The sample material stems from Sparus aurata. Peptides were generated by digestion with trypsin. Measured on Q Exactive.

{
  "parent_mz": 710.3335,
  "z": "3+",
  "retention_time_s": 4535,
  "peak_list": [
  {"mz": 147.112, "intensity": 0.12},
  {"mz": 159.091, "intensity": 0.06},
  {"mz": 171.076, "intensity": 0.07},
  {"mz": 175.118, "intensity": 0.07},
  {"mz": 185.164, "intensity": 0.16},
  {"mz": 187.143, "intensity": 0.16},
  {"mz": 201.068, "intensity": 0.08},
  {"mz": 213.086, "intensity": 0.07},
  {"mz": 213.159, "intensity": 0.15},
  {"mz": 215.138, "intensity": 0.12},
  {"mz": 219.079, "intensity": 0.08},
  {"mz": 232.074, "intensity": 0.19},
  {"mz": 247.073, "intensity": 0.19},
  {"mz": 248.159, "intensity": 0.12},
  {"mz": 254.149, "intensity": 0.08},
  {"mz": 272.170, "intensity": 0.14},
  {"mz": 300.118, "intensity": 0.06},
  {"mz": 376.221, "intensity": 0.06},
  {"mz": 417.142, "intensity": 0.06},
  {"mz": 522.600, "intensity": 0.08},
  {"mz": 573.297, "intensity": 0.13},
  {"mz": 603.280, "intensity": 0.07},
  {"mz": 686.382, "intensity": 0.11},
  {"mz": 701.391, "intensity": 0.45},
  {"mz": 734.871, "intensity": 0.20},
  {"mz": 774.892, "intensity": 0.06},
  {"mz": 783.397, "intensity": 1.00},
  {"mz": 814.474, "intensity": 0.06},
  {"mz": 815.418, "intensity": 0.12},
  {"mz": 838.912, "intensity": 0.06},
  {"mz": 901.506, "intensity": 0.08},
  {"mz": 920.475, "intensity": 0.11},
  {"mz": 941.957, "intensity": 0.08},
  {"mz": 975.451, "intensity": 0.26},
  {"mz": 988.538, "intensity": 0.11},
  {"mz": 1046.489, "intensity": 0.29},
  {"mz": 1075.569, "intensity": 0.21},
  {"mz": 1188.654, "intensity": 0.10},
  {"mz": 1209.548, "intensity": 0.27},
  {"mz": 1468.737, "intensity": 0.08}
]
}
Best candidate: MDSTEPPYSQARFEEITK
P(correct): 0.90
PTMs: none; Matched intensity: 34%; Cleavages seen: 5 of 17; Order not shown by the fragments: M1-D2, S3-E5, P7-I16
Peak annotations: {"y1": 147.112, "y2": 248.159, "y12": 1468.737, "y12^2": 734.871, "y13^2": 783.397, "y16^2": 941.957, "b2": 247.073, "y13-NH3^2": 774.892, "y14-H2O^2": 838.912, "b4-H2O": 417.142, "a2": 219.079}